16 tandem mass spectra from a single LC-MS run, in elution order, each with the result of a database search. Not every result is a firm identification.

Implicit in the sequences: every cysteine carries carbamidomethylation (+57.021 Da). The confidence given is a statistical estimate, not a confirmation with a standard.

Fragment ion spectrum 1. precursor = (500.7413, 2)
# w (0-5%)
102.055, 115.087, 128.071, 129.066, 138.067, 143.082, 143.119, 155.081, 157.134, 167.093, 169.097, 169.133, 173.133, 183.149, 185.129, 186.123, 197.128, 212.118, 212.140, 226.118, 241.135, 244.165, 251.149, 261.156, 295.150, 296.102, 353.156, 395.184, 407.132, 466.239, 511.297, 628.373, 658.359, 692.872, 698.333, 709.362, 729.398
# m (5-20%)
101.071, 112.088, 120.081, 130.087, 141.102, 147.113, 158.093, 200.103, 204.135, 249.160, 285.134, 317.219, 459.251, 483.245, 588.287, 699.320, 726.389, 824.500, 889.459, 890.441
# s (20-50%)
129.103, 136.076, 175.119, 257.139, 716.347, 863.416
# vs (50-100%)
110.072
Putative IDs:
- HFQEFHR, probability 99%
PTMs: none; Monoisotopic mass: 999.4675 Da; Matched intensity: 52%; Precursor neutral mass: 999.468 Da
Fragment annotation:
101.071 Q immonium
102.055 E immonium
110.072 H immonium
112.088 R-NH3 immonium
120.081 F immonium
158.093 y(1)-NH3
175.119 y(1)
257.139 a(2)
285.134 b(2)
295.150 y(2)-NH3
395.184 b(3)-H2O
459.251 y(3)
588.287 y(4)
698.333 y(5)-H2O
699.320 y(5)-NH3
716.347 y(5)
863.416 y(6)

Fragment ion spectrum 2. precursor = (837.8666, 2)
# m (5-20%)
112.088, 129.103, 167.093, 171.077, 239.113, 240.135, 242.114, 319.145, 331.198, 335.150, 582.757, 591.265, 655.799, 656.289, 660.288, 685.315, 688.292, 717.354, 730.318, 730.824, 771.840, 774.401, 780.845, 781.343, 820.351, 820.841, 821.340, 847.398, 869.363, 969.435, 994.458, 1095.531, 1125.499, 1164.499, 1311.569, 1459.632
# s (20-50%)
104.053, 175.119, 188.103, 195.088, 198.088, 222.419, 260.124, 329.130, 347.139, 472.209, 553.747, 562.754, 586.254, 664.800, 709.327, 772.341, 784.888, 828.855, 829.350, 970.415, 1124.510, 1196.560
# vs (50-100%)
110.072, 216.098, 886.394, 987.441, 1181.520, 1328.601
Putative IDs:
- NTMFGHTNSVNHCR, probability 99%
PTMs: only the fixed ones; Monoisotopic mass: 1673.7151 Da; Matched intensity: 78%; Precursor neutral mass: 1673.719 Da
Fragment annotation:
104.053 M immonium
110.072 H immonium
112.088 R-NH3 immonium
167.093 GH-CO internal
175.119 y(1)
188.103 a(2)
195.088 GH internal
198.088 b(2)-H2O
216.098 b(2)
239.113 HT internal
319.145 a(3)
329.130 b(3)-H2O
335.150 y(2)
347.139 b(3)
472.209 y(3)
553.747 y(9)-H2O++
562.754 y(9)++
582.757 y(10)-NH3++
586.254 y(4)
591.265 y(10)++
655.799 y(11)-H2O++
656.289 y(11)-NH3++
660.288 a(6)
664.800 y(11)++
685.315 y(5)
688.292 b(6)
730.318 y(12)++
730.824 y(12)++ M+1
771.840 y(13)-H2O++
780.845 y(13)++
828.855 p-H2O++
829.350 p-NH3++
869.363 y(7)-NH3
886.394 y(7)
969.435 y(8)-H2O
970.415 y(8)-NH3
987.441 y(8)
1124.510 y(9)
1164.499 y(10)-NH3
1181.520 y(10)
1311.569 y(11)-NH3
1328.601 y(11)
1459.632 y(12)

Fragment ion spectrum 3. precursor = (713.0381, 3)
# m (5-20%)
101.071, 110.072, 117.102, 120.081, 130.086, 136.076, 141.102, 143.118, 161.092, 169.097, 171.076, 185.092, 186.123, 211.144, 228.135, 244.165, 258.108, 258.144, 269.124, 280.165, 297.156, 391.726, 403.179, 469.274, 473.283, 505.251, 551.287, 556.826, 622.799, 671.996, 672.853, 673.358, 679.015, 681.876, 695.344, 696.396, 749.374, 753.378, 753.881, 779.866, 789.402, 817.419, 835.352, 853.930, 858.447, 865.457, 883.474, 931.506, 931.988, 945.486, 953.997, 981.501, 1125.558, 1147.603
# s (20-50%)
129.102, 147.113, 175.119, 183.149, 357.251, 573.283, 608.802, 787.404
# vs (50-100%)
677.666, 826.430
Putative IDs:
- TSSPIPAQHAPRPYASSLEK, probability 60%
- other, probability 40%
Precursor neutral mass: 2136.092 Da
Fragment annotation:
101.071 Q immonium
110.072 H immonium
129.102 y(1)-H2O
130.086 y(1)-NH3
136.076 Y immonium
147.113 y(1)
161.092 a(2)
171.076 b(2)-H2O
258.108 b(3)-H2O
258.144 y(2)-H2O
297.156 PAQ internal
505.251 PAQHA internal
817.419 y(15)-H2O++
826.430 y(15)++
931.506 y(17)++
1147.603 y(10)

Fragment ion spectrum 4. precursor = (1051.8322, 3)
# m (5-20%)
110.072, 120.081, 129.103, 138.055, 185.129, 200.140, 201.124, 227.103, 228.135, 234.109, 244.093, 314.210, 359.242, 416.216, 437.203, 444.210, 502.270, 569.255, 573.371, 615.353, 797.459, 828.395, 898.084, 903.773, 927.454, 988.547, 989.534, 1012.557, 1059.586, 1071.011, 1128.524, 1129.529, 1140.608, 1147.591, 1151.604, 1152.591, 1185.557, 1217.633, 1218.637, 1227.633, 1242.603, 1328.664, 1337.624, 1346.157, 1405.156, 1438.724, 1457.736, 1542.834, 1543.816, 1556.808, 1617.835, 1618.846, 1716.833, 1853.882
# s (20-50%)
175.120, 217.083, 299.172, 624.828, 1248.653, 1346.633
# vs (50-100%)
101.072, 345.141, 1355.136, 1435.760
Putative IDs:
- TDQVPEINDWTHCVETSQSQSHTLAIR picked at isotope +1, probability 90%
PTMs: only the fixed ones; Monoisotopic mass: 3151.4629 Da; Matched intensity: 56%; Precursor neutral mass: 3152.475 Da (M+1 peak)
Fragment annotation:
101.072 Q immonium
110.072 H immonium
175.120 y(1)
185.129 LA internal
200.140 QV-CO internal
217.083 b(2)
227.103 PE internal
228.135 QV internal
244.093 DQ internal
345.141 b(3)
359.242 y(3)
416.216 a(4)
444.210 b(4)
569.255 PEIND internal
573.371 y(5)
797.459 y(7)
927.454 y(16)++
1012.557 y(9)
1071.011 y(18)++
1128.524 y(19)++
1140.608 y(10)
1185.557 y(20)++
1227.633 y(11)
1346.157 y(23)-H2O++
1346.633 y(23)-NH3++
1355.136 y(23)++
1457.736 y(13)
1556.808 y(14)
1716.833 y(15)
1853.882 y(16)

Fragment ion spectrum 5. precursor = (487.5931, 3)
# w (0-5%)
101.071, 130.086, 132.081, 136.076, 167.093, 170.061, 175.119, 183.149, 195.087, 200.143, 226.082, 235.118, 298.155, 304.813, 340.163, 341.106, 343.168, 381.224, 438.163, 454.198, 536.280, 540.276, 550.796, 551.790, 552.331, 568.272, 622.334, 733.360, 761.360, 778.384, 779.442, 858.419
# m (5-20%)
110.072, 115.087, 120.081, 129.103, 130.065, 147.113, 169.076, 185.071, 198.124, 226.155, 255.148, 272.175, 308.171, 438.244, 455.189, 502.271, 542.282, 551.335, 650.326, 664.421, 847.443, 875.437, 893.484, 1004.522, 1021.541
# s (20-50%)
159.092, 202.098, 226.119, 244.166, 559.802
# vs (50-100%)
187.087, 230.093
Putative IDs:
- (carb)-WIPQNDLLGHPK, probability 70%
- (carb)-WLPQNDLLGHPK, probability 25%
Precursor neutral mass: 1459.757 Da
Fragment annotation, taking the likeliest candidate:
101.071 Q immonium
110.072 H immonium
129.103 y(1)-H2O
130.086 y(1)-NH3
147.113 y(1)
159.092 W immonium
167.093 GH-CO internal
195.087 GH internal
198.124 PQ-CO internal
202.098 a(1)
226.119 PQ internal
226.155 y(2)-H2O
230.093 b(1)
235.118 HP internal
244.166 y(2)
308.171 LGH internal
340.163 PQN internal
381.224 y(3)
438.244 y(4)
455.189 PQND internal
502.271 y(9)-H2O++
550.796 y(10)-H2O++
551.335 y(5)
559.802 y(10)++
568.272 PQNDL internal
664.421 y(6)
779.442 y(7)
893.484 y(8)
1004.522 y(9)-NH3
1021.541 y(9)

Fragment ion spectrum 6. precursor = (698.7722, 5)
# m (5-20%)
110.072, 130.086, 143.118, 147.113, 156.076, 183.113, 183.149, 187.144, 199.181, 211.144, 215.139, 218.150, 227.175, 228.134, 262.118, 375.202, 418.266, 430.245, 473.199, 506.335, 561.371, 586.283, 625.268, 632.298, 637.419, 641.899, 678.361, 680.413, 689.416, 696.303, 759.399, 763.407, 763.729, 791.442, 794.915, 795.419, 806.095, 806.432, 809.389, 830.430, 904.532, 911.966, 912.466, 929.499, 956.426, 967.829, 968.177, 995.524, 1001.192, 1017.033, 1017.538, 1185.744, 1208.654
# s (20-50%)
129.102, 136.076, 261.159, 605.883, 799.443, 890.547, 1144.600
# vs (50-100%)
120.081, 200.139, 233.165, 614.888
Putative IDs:
- IFNITDNAAIKPGTPLYAAHFRPGQYVDVTAK picked at isotope +1, probability 80%
- IFNITDN(deam)AAIKPGTPLYAAHFRPGQYVDVTAK, probability 5%
Precursor neutral mass: 3488.825 Da (M+1 peak)
Fragment annotation, taking the likeliest candidate:
110.072 H immonium
120.081 F immonium
129.102 y(1)-H2O
130.086 y(1)-NH3
136.076 Y immonium
147.113 y(1)
183.149 PL-CO internal
187.144 IT-CO internal
200.139 y(2)-H2O
211.144 PL internal
215.139 IT internal
218.150 y(2)
228.134 NI internal
233.165 a(2)
261.159 b(2)
262.118 FN internal
375.202 b(3)
418.266 y(4)
678.361 b(13)++
759.399 y(13)++
763.407 y(21)+++
794.915 y(14)++
795.419 y(7)
806.095 y(22)+++
806.432 y(22)+++ M+1
830.430 y(15)++
911.966 y(16)++
912.466 y(16)++ M+1
1001.192 y(28)+++
1017.033 y(18)++
1017.538 y(18)++ M+1
1144.600 y(21)++
1208.654 y(22)++

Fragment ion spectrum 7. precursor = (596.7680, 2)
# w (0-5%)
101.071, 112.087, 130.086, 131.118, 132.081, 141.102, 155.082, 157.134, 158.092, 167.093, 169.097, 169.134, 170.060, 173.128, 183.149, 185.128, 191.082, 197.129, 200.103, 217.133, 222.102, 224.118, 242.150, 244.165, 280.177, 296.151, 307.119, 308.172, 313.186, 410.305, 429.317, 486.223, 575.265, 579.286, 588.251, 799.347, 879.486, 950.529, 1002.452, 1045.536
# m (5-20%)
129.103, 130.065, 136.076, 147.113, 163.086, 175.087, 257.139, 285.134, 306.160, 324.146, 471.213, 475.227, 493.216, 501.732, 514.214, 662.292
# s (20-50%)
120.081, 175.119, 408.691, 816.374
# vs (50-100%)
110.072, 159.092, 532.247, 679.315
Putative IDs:
- (carb)-FWHFGGNER, probability 99%
PTMs: carbamylation on the N-terminus; Monoisotopic mass: 1191.5210 Da; Matched intensity: 79%; Precursor neutral mass: 1191.521 Da
Fragment annotation:
110.072 H immonium
112.087 R-NH3 immonium
120.081 F immonium
158.092 y(1)-NH3
159.092 W immonium
163.086 a(1)
175.119 y(1)
191.082 b(1)
257.139 HF-CO internal
285.134 HF internal
296.151 WH-CO internal
324.146 WH internal
408.691 y(7)++
471.213 WHF internal
475.227 y(4)
486.223 a(3)
493.216 y(8)-NH3++
501.732 y(8)++
514.214 b(3)
532.247 y(5)
588.251 p-NH3++
662.292 y(6)-NH3
679.315 y(6)
799.347 y(7)-NH3
816.374 y(7)
1002.452 y(8)

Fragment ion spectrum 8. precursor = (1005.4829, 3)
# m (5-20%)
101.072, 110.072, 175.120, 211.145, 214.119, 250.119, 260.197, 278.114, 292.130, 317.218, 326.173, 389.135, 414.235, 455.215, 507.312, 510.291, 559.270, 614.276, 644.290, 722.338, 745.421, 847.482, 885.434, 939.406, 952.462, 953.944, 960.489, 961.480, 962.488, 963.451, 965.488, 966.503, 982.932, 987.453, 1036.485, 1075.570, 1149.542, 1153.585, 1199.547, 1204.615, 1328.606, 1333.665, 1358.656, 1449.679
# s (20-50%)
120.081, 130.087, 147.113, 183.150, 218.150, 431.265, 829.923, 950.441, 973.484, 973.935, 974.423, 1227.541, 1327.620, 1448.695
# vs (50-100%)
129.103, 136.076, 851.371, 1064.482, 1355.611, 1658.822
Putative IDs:
- RIECYEVNYQPLDEELDSHLSYIK picked at isotope +1, probability 90%
PTMs: only the fixed ones; Monoisotopic mass: 3012.4175 Da; Matched intensity: 68%; Precursor neutral mass: 3013.427 Da (M+1 peak)
Fragment annotation:
101.072 Q immonium
110.072 H immonium
129.103 y(1)-H2O
130.087 y(1)-NH3
136.076 Y immonium
147.113 y(1)
183.150 PL-CO internal
211.145 PL internal
214.119 VN internal
250.119 NY-CO internal
260.197 y(2)
278.114 NY internal
292.130 YQ internal
326.173 PLD internal
455.215 PLDE internal
510.291 y(4)
559.270 b(4)
614.276 b(9)++
722.338 b(5)
829.923 y(14)++
847.482 y(7)
851.371 b(6)
885.434 y(15)-NH3++
950.441 b(7)
962.488 y(8)
1036.485 a(8)
1064.482 b(8)
1075.570 y(9)
1199.547 a(9)
1204.615 y(10)
1227.541 b(9)
1333.665 y(11)
1355.611 b(10)
1448.695 y(12)
1658.822 y(14)

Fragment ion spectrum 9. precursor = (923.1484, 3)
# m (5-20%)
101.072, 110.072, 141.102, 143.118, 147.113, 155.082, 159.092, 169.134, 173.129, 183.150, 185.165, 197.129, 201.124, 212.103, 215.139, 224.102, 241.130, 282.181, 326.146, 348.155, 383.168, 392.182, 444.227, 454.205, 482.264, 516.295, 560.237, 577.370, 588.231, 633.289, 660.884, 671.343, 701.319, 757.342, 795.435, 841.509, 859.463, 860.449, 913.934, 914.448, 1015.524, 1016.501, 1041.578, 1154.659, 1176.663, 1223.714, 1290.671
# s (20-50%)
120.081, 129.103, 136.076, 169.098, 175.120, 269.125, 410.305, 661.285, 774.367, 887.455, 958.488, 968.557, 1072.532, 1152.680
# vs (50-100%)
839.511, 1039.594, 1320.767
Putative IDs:
- (carb)-M(ox)EYDGILIAGGPGNPALAEPLIQNVR, probability 90%
PTMs: carbamylation on the N-terminus and oxidation on M1; Monoisotopic mass: 2766.4011 Da; Matched intensity: 41%; Precursor neutral mass: 2766.423 Da
Fragment annotation:
101.072 Q immonium
136.076 Y immonium
175.120 y(1)
212.103 GGP internal
269.125 PGN internal
282.181 PAL internal
326.146 GPGN internal
482.264 PALAE internal
516.295 y(4)
660.884 y(12)++
839.511 y(7)
968.557 y(8)
1039.594 y(9)
1152.680 y(10)
1223.714 y(11)
1320.767 y(12)

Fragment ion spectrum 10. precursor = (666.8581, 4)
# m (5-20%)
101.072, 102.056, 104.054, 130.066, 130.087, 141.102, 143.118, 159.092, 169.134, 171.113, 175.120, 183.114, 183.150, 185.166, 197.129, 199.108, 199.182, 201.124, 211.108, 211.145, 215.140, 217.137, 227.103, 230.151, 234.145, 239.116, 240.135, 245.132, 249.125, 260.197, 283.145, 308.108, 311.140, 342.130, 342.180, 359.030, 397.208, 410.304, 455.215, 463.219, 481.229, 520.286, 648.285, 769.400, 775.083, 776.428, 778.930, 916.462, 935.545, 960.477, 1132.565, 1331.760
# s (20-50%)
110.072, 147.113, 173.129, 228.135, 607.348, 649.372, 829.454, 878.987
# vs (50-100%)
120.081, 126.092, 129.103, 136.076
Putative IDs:
- (ac)-GKNPEDLIWHTPEGISIKPLYSK, probability 90%
PTMs: acetylation on the N-terminus; Monoisotopic mass: 2663.3959 Da; Matched intensity: 36%; Precursor neutral mass: 2663.403 Da
Fragment annotation:
102.056 E immonium
110.072 H immonium
129.103 y(1)-H2O
130.087 y(1)-NH3
136.076 Y immonium
147.113 y(1)
159.092 W immonium
199.108 y(3)++
211.108 b(2)-NH3
228.135 b(2)
234.145 y(2)
342.130 PED internal
342.180 b(3)
397.208 y(3)
455.215 PEDL internal
607.348 y(5)
775.083 y(20)+++
776.428 y(14)-H2O++
1331.760 y(12)

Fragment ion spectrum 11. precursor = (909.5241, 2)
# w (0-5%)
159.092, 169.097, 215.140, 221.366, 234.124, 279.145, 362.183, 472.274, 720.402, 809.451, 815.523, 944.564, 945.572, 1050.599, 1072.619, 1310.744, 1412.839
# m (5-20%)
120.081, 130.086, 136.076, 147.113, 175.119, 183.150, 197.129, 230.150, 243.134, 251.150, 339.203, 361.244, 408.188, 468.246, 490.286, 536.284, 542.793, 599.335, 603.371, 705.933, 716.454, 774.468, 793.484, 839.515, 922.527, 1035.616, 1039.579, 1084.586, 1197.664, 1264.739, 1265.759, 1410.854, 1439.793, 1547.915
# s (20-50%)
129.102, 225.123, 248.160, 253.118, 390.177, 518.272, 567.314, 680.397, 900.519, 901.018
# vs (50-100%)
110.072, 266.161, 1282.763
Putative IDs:
- (ac)-DLHKPIQEVIIELTK, probability 99%
PTMs: acetylation on the N-terminus; Monoisotopic mass: 1817.0299 Da; Matched intensity: 84%; Precursor neutral mass: 1817.034 Da
Fragment annotation:
110.072 H immonium
129.102 y(1)-H2O
130.086 y(1)-NH3
147.113 y(1)
197.129 LT-H2O internal
215.140 LT internal
230.150 y(2)-H2O
243.134 a(2)
248.160 y(2)
251.150 LH internal
253.118 b(2)-H2O
266.161 HK internal
339.203 PIQ internal
361.244 y(3)
390.177 b(3)-H2O
408.188 b(3)
468.246 PIQE internal
472.274 y(4)-H2O
490.286 y(4)
518.272 b(4)-H2O
536.284 b(4)
542.793 b(9)-H2O++
567.314 PIQEV internal
599.335 b(10)-H2O++
603.371 y(5)
680.397 PIQEVI internal
705.933 y(12)++
716.454 y(6)
720.402 b(12)-H2O++
774.468 y(13)++
815.523 y(7)
900.519 p-H2O++
901.018 p-H2O++ M+1
944.564 y(8)
945.572 y(8) M+1
1072.619 y(9)
1084.586 b(9)-H2O
1197.664 b(10)-H2O
1264.739 y(11)-H2O
1282.763 y(11)
1310.744 b(11)-H2O
1410.854 y(12)
1439.793 b(12)-H2O
1547.915 y(13)

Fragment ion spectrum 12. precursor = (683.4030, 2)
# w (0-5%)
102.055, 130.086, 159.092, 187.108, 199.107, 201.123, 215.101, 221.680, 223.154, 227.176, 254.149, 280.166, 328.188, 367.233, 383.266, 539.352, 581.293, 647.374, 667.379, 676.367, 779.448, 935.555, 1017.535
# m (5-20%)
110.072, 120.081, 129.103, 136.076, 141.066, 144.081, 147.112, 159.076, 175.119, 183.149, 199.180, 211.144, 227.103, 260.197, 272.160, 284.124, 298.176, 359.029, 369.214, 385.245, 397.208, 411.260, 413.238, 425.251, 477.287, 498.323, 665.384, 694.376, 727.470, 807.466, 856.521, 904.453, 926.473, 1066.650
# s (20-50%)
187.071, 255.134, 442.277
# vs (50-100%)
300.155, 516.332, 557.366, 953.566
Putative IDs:
- N(deam)ALLPEGIPSLLK, probability 99%
PTMs: deamidation on N1; Monoisotopic mass: 1364.7915 Da; Matched intensity: 60%; Precursor neutral mass: 1364.791 Da
Fragment annotation:
102.055 E immonium
129.103 y(1)-H2O
130.086 y(1)-NH3
147.112 y(1)
159.076 a(2)
183.149 LP-CO internal
187.071 b(2)
199.107 PE-CO internal
199.180 LL-CO internal
201.123 SL internal
211.144 LP internal
227.103 PE internal
227.176 LL internal
260.197 y(2)
272.160 a(3)
280.166 IPS-H2O internal
284.124 PEG internal
298.176 IPS internal
300.155 b(3)
385.245 a(4)
397.208 LPEG internal
411.260 IPSL internal
413.238 b(4)
477.287 y(9)++
539.352 y(5)-H2O
557.366 y(5)
581.293 PEGIPS internal
727.470 y(7)
856.521 y(8)
935.555 y(9)-H2O
953.566 y(9)
1066.650 y(10)

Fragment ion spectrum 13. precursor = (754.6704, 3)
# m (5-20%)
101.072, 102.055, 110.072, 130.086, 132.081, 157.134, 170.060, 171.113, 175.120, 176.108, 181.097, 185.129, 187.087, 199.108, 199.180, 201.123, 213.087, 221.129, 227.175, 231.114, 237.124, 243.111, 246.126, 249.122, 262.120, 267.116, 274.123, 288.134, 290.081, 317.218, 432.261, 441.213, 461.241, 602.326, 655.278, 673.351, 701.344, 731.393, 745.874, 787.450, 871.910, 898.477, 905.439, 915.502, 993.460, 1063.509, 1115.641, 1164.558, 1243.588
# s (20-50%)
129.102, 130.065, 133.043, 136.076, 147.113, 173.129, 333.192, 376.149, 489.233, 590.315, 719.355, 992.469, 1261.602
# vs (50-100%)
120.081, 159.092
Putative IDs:
- FTGYWWCPTASWEGSEGLK, probability 99%
PTMs: only the fixed ones; Monoisotopic mass: 2260.9888 Da; Matched intensity: 53%; Precursor neutral mass: 2260.989 Da
Fragment annotation:
102.055 E immonium
120.081 F immonium
129.102 y(1)-H2O
130.086 y(1)-NH3
133.043 C(cam) immonium
136.076 Y immonium
147.113 y(1)
159.092 W immonium
171.113 GL internal
181.097 PT-H2O internal
199.108 PT internal
221.129 a(2)
231.114 b(2)-H2O
249.122 b(2)
288.134 b(3)-H2O
317.218 y(3)
590.315 y(6)
655.278 b(5)
701.344 y(7)-H2O
719.355 y(7)
905.439 y(8)
992.469 y(9)
1063.509 y(10)
1164.558 y(11)
1243.588 y(12)-H2O
1261.602 y(12)

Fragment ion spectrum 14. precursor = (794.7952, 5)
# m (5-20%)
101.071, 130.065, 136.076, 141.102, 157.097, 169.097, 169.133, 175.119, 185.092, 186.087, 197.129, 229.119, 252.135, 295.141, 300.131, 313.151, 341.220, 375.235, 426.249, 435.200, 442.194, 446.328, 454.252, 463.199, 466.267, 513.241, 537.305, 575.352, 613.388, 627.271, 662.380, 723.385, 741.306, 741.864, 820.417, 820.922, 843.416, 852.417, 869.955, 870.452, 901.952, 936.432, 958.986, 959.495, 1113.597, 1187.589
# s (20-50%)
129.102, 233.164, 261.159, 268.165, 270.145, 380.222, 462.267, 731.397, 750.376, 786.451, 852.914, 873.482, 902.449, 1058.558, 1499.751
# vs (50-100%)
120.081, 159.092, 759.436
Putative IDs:
- LFATEATSDWLNANNVPATPVAWPSQEGQNPSLSSIR picked at isotope +1, probability 80%
- other, probability 20%
Precursor neutral mass: 3968.940 Da (M+1 peak)
Fragment annotation:
101.071 Q immonium
120.081 F immonium
141.102 PA-CO internal
157.097 PS-CO internal
159.092 W immonium
169.097 PA internal
169.133 VP-CO internal
175.119 y(1)
185.092 PS internal
186.087 NA internal
197.129 VP internal
233.164 a(2)
252.135 PAT-H2O internal
261.159 b(2)
268.165 VPA internal
270.145 PAT internal
295.141 PSQ-H2O internal
300.131 NAN internal
313.151 PSQ internal
375.235 y(3)
380.222 y(7)++
442.194 PSQE internal
462.267 y(4)
466.267 PATPV internal
537.305 PATPVA internal
575.352 y(5)
627.271 PSQEGQ internal
662.380 y(6)
741.864 y(14)-NH3++
750.376 y(14)++
759.436 y(7)
843.416 y(15)++
873.482 y(8)
936.432 b(9)
1058.558 y(10)
1499.751 y(14)

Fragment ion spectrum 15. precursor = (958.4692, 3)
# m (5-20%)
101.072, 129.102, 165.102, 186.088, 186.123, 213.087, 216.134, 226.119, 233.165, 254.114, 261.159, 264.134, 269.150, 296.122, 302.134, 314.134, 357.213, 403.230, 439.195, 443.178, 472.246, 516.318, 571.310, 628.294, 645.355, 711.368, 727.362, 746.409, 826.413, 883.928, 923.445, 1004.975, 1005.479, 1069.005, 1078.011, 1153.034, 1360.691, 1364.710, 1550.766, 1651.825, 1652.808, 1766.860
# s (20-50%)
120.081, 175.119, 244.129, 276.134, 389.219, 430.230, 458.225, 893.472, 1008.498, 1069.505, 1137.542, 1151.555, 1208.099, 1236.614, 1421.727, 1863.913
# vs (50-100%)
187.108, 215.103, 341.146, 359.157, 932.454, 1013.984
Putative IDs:
- DVSGVLFQYPDTEGKVEDFTELVER picked at isotope +1, probability 90%
PTMs: none; Monoisotopic mass: 2871.3814 Da; Matched intensity: 92%; Precursor neutral mass: 2872.386 Da (M+1 peak)
Fragment annotation:
101.072 Q immonium
120.081 F immonium
175.119 y(1)
186.123 GK internal
187.108 a(2)
213.087 PD internal
215.103 b(2)
226.119 VSG-H2O internal
233.165 LF-CO internal
244.129 VSG internal
261.159 LF internal
276.134 FQ internal
296.122 PDT-H2O internal
302.134 b(3)
314.134 PDT internal
341.146 b(4)-H2O
357.213 KVE internal
359.157 b(4)
389.219 LFQ internal
403.230 y(3)
430.230 a(5)
439.195 FQY internal
443.178 PDTE internal
458.225 b(5)
516.318 y(4)
571.310 b(6)
628.294 PDTEGK internal
645.355 y(5)
711.368 y(12)++
746.409 y(6)
826.413 y(14)++
883.928 y(15)++
893.472 y(7)
923.445 y(16)-H2O++
932.454 y(16)++
1004.975 y(17)-H2O++
1005.479 y(17)-NH3++
1008.498 y(8)
1013.984 y(17)++
1069.005 y(18)-H2O++
1069.505 y(18)-NH3++
1078.011 y(18)++
1137.542 y(9)
1151.555 y(19)++
1208.099 y(20)++
1236.614 y(10)
1364.710 y(11)
1421.727 y(12)
1550.766 y(13)
1651.825 y(14)
1766.860 y(15)
1863.913 y(16)

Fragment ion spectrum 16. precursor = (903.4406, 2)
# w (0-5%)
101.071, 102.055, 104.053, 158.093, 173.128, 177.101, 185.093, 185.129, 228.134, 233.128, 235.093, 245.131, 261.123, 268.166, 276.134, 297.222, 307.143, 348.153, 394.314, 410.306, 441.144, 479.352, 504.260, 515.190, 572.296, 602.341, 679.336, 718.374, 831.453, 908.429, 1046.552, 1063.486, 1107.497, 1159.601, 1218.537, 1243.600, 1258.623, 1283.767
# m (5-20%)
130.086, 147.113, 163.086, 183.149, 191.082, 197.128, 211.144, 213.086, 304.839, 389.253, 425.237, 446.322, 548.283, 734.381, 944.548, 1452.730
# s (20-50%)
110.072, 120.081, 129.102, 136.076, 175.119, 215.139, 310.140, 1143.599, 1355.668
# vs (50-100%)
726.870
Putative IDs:
- (carb)-FYPPDPAQLTEDITR, probability 99%
PTMs: carbamylation on the N-terminus; Monoisotopic mass: 1804.8632 Da; Matched intensity: 65%; Precursor neutral mass: 1804.867 Da
Fragment annotation:
101.071 Q immonium
102.055 E immonium
120.081 F immonium
136.076 Y immonium
158.093 y(1)-NH3
163.086 a(1)
175.119 y(1)
185.093 PD-CO internal
191.082 b(1)
197.128 LT-H2O internal
213.086 PD internal
215.139 LT internal
233.128 YP-CO internal
261.123 YP internal
310.140 PPD internal
389.253 y(3)
572.296 y(10)++
726.870 y(13)++
734.381 y(6)
1046.552 y(9)
1143.599 y(10)
1258.623 y(11)
1355.668 y(12)
1452.730 y(13)

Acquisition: This sample is of Homo sapiens origin. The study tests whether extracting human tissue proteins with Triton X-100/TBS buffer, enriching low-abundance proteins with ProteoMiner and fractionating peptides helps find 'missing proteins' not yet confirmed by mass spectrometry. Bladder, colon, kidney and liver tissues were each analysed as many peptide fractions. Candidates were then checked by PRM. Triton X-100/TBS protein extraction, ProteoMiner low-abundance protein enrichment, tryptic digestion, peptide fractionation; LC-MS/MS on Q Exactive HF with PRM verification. The sample: material: liver tissue; method: LC-MS/MS, Q Exactive HF. Protease: trypsin. Fragmentation technique: HCD.